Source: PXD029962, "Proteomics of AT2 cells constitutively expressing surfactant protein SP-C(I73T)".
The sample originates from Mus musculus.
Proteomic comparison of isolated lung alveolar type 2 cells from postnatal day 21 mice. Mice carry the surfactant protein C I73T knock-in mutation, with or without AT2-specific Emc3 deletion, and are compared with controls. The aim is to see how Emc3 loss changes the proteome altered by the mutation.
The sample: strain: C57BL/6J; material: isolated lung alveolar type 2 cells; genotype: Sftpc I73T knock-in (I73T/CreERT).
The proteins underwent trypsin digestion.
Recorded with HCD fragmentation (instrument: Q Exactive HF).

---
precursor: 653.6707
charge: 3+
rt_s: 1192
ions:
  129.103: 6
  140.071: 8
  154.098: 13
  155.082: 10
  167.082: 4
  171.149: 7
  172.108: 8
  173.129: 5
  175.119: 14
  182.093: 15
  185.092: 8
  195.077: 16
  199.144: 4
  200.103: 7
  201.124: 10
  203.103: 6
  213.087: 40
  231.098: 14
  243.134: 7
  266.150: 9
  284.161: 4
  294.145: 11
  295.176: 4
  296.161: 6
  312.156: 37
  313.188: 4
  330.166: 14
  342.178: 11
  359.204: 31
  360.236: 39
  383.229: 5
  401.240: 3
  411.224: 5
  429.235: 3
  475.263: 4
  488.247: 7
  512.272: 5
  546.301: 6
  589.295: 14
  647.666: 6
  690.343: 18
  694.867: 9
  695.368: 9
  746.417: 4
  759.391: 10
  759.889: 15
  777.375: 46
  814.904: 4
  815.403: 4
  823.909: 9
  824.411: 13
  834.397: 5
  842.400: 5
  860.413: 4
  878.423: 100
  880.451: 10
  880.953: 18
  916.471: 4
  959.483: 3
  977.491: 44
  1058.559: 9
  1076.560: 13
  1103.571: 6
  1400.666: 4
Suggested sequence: QALEESSRPSQSLADKGR (99%)
Monoisotopic mass: 1957.9817 Da
Matched intensity: 28%
Protein match: Ciliary rootlet coiled-coil protein 2 (Crocc2, F6XLV1)
Residues the ladder does not order: Q1-A2, S6-R8, P9-Q11, S12-L13, K16-G17
Ion assignments:
mz,ion
175.119,y1
360.236,y3
475.263,y4
546.301,y5
746.417,y7
1058.559,y10
694.867,y13++
759.391,y14++
823.909,y15++
880.451,y16++
200.103,b2
313.188,b3
814.904,y15-H2O++
815.403,y15-NH3++
182.093,b2-H2O
295.176,b3-H2O
296.161,b3-NH3
172.108,a2
647.666,precursor-H2O+++
695.368,y13++ M+1
759.889,y14++ M+1
824.411,y15++ M+1
880.953,y16++ M+1
Probably mixed in: ETVVTSTTEPSR (2+), giving b2 231.098, b3 330.166, y3 359.204, b4 429.235, y4 488.247, y5 589.295, y6 690.343, y7 777.375, y8 878.423, y9 977.491, y10 1076.560